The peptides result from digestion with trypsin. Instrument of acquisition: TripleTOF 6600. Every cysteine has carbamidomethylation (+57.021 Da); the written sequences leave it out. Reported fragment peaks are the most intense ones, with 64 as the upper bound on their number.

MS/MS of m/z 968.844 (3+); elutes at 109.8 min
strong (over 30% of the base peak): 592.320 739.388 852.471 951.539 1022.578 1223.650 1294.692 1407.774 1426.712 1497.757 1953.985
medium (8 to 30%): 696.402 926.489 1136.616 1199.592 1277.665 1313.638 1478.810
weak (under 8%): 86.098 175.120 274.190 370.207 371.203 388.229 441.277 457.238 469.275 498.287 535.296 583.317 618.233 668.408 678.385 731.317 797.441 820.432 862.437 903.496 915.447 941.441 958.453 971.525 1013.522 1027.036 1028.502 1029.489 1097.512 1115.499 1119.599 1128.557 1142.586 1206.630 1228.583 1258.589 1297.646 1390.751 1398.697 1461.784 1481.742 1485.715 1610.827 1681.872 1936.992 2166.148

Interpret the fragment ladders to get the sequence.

With a charge of 3+, the precursor at m/z 968.844 amounts to 2903.510 Da as a neutral molecule.

y series, reading in from the C-terminus, initial value water plus a proton (19.018):
y1 175.120: +156.102 = R
y2 274.190: +99.070 = V
y3 388.229: +114.039 = N
y4 535.296: +147.067 = F
y5 592.320: +57.024 = G
y6 739.388: +147.068 = F
y7 852.471: +113.083 = L/I
y8 951.539: +99.068 = V
y9 1022.578: +71.039 = A
y10 1136.616: +114.038 = N
y11 1223.650: +87.034 = S
y12 1294.692: +71.042 = A
y13 1407.774: +113.082 = L/I
y14 1478.810: +71.036 = A
Going from the last y ion to the whole peptide (MH+): 1425.71 = a gap that this step does not resolve

b ions, from the N-terminus, starting at a proton (1.007):
b? 370.207: +369.200 = a gap that this step does not resolve
b? 469.275: +99.068 = V
b? 583.317: +114.042 = a mass that would fit N, or G + G
b? 696.402: +113.085 = L/I
b? 797.441: +101.039 = T
b? 926.489: +129.048 = E
b? 1013.522: +87.033 = S
b? 1128.557: +115.035 = D
b? 1199.592: +71.035 = A
b? 1313.638: +114.046 = N
b? 1426.712: +113.074 = L/I
b? 1497.757: +71.045 = A
b? 1610.827: +113.070 = L/I
b? 1681.872: +71.045 = A
b? 1953.985: +272.113 = a gap that this step does not resolve
b? 2166.148: +212.163 = a mass that would fit L/I + V

Putting the steps together: [369.200]V[114.042]LTESDANLALASNAVLFGFNVR. This is not a full sequence. Leu and Ile weigh the same, so both are written L.

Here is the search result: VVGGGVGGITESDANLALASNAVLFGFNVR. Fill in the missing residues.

369.200 = VVGGG (calculated 369.201)
114.042 = GG (calculated 114.043)
Its calculated mass is 2903.514 Da, and the precursor gives 2903.510.

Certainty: 99%
Ions assigned: {"y_7": 852.47, "y_6": 739.39, "y_11": 1223.65, "y_8": 951.54, "b_22": 1953.99, "y_5": 592.32, "y_12": 1294.69, "b_16": 1426.71, "y_9": 1022.58, "y_13": 1407.77, "b_17": 1497.76, "b_15": 1313.64, "y_10": 1136.62, "b_9": 696.40, "y_14": 1478.81, "b_14": 1199.59, "b_11": 926.49, "y_12-NH3": 1277.67, "imm(L/I)": 86.10, "b_6": 469.28, "y_4": 535.30, "b_13": 1128.56, "y_11-NH3": 1206.63, "b_10": 797.44, "y_2": 274.19, "b_18": 1610.83, "b_19": 1681.87, "y_13-NH3": 1390.75, "b_8": 583.32, "y_14-NH3": 1461.78, "y_3": 388.23, "y_1": 175.12, "a_9": 668.41, "b_12": 1013.52, "b_5": 370.21, "y_10-NH3": 1119.60, "b_9-H2O": 678.39, "b_24": 2166.15, "y_3-NH3": 371.20}